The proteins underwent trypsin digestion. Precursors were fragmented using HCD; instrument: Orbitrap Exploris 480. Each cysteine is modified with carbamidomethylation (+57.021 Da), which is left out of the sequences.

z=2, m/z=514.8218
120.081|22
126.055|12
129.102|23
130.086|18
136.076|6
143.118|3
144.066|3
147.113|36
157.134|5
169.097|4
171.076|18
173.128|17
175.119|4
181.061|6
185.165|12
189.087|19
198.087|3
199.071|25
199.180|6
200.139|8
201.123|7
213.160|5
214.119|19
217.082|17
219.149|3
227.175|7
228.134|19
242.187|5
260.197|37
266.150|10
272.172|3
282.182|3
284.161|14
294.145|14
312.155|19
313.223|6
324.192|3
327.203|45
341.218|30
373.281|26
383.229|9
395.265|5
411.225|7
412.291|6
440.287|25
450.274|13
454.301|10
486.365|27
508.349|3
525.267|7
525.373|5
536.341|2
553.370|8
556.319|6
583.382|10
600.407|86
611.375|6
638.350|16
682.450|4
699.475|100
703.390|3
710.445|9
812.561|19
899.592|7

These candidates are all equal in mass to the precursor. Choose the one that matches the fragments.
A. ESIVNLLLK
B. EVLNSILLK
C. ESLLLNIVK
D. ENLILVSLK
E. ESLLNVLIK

Candidate A.

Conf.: secure, 99%
Ions assigned:
| m/z | ion |
|---|---|
| 147.11 | y1 +K |
| 260.20 | y2 +L |
| 373.28 | y3 +L |
| 486.37 | y4 +L |
| 600.41 | y5 +N |
| 699.48 | y6 +V |
| 812.56 | y7 +I |
| 899.59 | y8 +S |
| 217.08 | b2 +ES |
| 129.10 | y1-H2O |
| 130.09 | y1-NH3 |
| 242.19 | y2-H2O |
| 583.38 | y5-NH3 |
| 682.45 | y6-NH3 |
| 199.07 | b2-H2O |
| 312.16 | b3-H2O |
| 411.23 | b4-H2O |
| 525.27 | b5-H2O |
| 638.35 | b6-H2O |
| 189.09 | a2 |
| 173.13 | internal-SI-CO |
| 185.17 | internal-IV-CO |
| 199.18 | internal-LL-CO |
| 200.14 | internal-NL-CO |
| 201.12 | internal-SI |
| 213.16 | internal-IV |
| 214.12 | internal-VN |
| 227.18 | internal-LL |
| 228.13 | internal-NL |
| 327.20 | internal-IVN |
| 341.22 | internal-NLL |
| 440.29 | internal-IVNL |
| 454.30 | internal-NLLL |